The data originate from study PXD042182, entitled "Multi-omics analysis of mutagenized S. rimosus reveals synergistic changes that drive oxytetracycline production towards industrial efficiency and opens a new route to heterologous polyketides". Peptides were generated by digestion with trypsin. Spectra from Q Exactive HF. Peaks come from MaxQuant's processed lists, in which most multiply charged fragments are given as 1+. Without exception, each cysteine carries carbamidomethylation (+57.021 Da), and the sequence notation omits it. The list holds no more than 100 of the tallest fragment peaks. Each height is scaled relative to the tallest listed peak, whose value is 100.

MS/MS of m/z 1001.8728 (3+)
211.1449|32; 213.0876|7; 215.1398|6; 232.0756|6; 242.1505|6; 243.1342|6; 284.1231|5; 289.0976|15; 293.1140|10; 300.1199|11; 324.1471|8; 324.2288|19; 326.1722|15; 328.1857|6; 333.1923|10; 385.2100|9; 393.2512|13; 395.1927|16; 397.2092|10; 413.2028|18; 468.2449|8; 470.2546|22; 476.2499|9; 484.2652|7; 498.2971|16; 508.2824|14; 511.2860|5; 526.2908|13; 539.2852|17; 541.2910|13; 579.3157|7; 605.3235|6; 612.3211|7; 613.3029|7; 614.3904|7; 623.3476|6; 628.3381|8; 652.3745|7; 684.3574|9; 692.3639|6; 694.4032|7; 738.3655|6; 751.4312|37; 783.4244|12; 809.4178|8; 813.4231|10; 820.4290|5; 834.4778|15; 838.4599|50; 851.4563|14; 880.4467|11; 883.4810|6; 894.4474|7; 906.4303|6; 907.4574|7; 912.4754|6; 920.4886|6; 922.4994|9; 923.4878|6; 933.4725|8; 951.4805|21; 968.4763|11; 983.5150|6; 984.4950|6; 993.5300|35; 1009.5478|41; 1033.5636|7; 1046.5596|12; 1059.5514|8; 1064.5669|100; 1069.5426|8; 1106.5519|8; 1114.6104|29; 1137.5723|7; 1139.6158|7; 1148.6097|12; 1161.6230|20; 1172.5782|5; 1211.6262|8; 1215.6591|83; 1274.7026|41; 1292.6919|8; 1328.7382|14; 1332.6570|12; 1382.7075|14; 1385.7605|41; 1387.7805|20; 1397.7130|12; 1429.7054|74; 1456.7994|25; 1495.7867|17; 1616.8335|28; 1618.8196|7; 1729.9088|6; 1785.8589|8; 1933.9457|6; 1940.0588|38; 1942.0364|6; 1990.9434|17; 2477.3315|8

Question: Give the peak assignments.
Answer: 211.1449 b2 | 213.0876 int. PD | 215.1398 int. IT | 232.0756 int. CA | 242.1505 int. AGI | 289.0976 int. CAG | 300.1199 int. PDS | 324.1471 int. HW | 324.2288 int. LPL | 326.1722 b3 | 333.1923 y2 | 385.2100 a4 | 395.1927 b4-H2O | 397.2092 int. PLDA | 413.2028 b4 | 468.2449 int. PLDAA | 470.2546 y3 | 498.2971 a5 | 508.2824 b5-H2O | 526.2908 b5 | 539.2852 int. PLDAAA | 541.2910 y4 | 605.3235 b6-H2O | 612.3211 int. PLLCAG | 623.3476 b6 | 751.4312 y6 | 838.4599 y7 | 851.4563 b8 | 922.4994 b9 | 983.5150 y8-H2O | 984.4950 y8-NH3 | 993.5300 b10 | 1046.5596 b11-H2O | 1064.5669 b11 | 1114.6104 y9 | 1161.6230 b12 | 1215.6591 y10 | 1274.7026 b13 | 1328.7382 y11 | 1385.7605 y12 | 1387.7805 b14 | 1456.7994 y13 | 1616.8335 y14 | 1729.9088 y15 | 1940.0588 y17

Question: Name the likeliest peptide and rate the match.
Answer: IPDSLPLDAAAPLLCAGITLYSPLAHWK - almost certain, 98%

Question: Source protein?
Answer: alcohol dehydrogenase (NADP(+)) (adhC2, A0ABY3YVI7), residues 160 to 187.